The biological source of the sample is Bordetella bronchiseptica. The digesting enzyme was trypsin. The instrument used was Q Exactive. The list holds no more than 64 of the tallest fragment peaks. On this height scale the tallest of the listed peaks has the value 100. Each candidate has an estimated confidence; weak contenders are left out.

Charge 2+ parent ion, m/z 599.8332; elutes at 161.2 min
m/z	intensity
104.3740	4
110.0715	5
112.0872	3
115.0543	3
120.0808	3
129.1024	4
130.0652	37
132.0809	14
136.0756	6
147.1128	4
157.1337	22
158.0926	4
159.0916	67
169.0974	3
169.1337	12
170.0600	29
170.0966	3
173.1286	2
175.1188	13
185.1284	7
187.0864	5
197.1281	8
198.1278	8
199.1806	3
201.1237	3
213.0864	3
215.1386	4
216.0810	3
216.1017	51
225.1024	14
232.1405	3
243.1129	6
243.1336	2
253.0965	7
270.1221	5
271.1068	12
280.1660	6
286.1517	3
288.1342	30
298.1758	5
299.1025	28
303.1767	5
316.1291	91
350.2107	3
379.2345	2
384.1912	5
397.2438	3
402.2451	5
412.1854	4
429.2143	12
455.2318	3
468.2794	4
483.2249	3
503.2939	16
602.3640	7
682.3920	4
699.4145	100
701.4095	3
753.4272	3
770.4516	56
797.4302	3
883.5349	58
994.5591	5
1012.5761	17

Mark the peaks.
175.1188 is y1+, 232.1405 is y2+, 303.1767 is y3+, 402.2451 is y4+, 503.2939 is y5+, 602.3640 is y6+, 699.4145 is y7+, 350.2107 is y7++, 770.4516 is y8+, 883.5349 is y9+, 1012.5761 is y10+, 316.1291 is b2+, 429.2143 is b3+, 158.0926 is y1-NH3+, 286.1517 is y3-NH3+, 682.3920 is y7-NH3+, 753.4272 is y8-NH3+, 994.5591 is y10-H2O+, 288.1342 is a2+, 157.1337 is int. IA-CO, 169.0974 is int. AP, 169.1337 is int. PV-CO, 173.1286 is int. VT-CO, 185.1284 is int. IA, 197.1281 is int. PV, 201.1237 is int. VT, 215.1386 is int. EI-CO, 243.1336 is int. EI, 280.1660 is int. PVT-H2O, 298.1758 is int. PVT, 397.2438 is int. PVTV, 468.2794 is int. PVTVA, 112.0872 is Imm-R-NH3, 159.0916 is Imm-W

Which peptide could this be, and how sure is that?
WEIAPVTVAGR
ID confidence: almost certain, 99%
Next best: none found

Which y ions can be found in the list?
y1, y2, y3, y4, y5, y6, y7, y8, y9 and y10.

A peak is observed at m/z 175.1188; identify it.
What appears at m/z 175.1188 is y1+, namely the last residue (R), charge 1+.

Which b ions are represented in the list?
b2 and b3.